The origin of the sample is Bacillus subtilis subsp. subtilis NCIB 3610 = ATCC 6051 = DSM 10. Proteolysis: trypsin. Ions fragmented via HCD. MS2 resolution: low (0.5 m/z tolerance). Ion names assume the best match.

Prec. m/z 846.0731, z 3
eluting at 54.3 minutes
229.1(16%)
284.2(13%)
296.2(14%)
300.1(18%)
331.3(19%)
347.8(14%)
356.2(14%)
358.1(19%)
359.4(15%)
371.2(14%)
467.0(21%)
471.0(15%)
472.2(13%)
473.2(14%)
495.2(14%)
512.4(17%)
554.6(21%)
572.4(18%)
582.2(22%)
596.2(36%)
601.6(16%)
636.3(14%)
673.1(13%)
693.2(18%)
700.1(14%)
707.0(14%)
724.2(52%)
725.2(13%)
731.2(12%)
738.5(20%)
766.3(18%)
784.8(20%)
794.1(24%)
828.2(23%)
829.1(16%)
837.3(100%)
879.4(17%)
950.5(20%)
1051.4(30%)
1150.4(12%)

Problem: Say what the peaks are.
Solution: 467.0 (y3), 596.2 (y4), 724.2 (y5), 837.3 (y6), 950.5 (y7), 1051.4 (y8), 358.1 (b3), 766.3 (b7), 794.1 (b14^2+), 784.8 (b14-H2O^2+), 725.2 (y5 isotope)

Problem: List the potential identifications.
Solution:
* (pyro)-QVFLTGHPEYDTNTLLQEYER | 99%

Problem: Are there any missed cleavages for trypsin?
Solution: Zero missed sites.

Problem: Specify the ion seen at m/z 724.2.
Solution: m/z 724.2 represents y5, namely the last 5 residues (QEYER), charge 1+.